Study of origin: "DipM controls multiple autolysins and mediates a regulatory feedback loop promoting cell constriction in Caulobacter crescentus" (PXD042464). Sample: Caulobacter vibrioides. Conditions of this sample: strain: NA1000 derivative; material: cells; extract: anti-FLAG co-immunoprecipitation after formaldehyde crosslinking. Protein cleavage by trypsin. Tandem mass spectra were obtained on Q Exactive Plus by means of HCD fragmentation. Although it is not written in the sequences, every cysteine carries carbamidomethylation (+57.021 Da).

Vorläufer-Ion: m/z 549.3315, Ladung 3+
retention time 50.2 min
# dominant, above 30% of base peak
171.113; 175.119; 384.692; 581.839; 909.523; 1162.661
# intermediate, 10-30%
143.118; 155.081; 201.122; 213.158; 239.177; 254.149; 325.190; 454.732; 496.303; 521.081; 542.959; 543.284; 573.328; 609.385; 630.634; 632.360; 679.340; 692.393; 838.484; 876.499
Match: LGLVTPGVATQLALHR
How sure: firm
Alternatives: n/a
Modifications: none | Formula: C74H128N22O20 | Mass error: +3.1 ppm | Intensity explained: 67% | Protein match: ABC transporter permease (CCNA_01588, A0A0H3C9T8) | Organism: Caulobacter vibrioides | Residues whose order the peaks leave open: L1-G2, L3-V4, P6-A9, A13-H15
Ions assigned:
a2: 143.118
internal PG: 155.081
b2: 171.113
y1: 175.119
internal VT: 201.122
internal LV: 213.158
internal PGV: 254.149
y4: 496.303
y11-NH3++: 573.328
y11++: 581.839
y5: 609.385
y12++: 632.360
y7: 838.484
b10: 909.523
y11: 1162.661